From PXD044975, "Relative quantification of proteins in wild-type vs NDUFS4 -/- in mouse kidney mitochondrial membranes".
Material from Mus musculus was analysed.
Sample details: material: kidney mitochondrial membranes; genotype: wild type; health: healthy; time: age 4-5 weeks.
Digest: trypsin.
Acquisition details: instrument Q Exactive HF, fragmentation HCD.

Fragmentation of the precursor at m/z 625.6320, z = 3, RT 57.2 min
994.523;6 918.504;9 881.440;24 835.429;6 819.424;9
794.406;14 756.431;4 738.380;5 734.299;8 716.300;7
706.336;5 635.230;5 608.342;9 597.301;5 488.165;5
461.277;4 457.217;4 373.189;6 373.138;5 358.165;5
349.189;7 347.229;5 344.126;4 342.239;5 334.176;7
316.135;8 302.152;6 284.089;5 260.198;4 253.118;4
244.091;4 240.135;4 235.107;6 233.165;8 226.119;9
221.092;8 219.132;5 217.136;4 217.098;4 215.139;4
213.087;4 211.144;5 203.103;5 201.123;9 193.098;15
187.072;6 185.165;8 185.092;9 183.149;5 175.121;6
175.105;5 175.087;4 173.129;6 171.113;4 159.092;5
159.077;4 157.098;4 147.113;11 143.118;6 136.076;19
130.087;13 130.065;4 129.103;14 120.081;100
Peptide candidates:
#1 FDGGEEVFLSGEFNSLK [99%]
Modified residues: none
Theoretical neutral mass: 1873.8734 Da
Precursor error: +0.4 ppm
Cleavages seen: 10 of 16
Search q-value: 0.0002
Species: Mus musculus
Stretches of unproven order: F1-E6, G11-E12
Ions assigned:
- y1, 147.113
- y2, 260.198
- y3, 347.229
- y4, 461.277
- y5, 608.342
- y7, 794.406
- y8, 881.440
- y9, 994.523
- b6, 635.230
- b7, 734.299
- y1-H2O, 129.103
- y1-NH3, 130.087
- a2, 235.107
- internal-GE-CO, 159.077
- internal-LS-CO, 173.129
- internal-GE, 187.072
- internal-LS, 201.123
- internal-GGE, 244.091
- internal-GGEE, 373.138
- immonium F, 120.081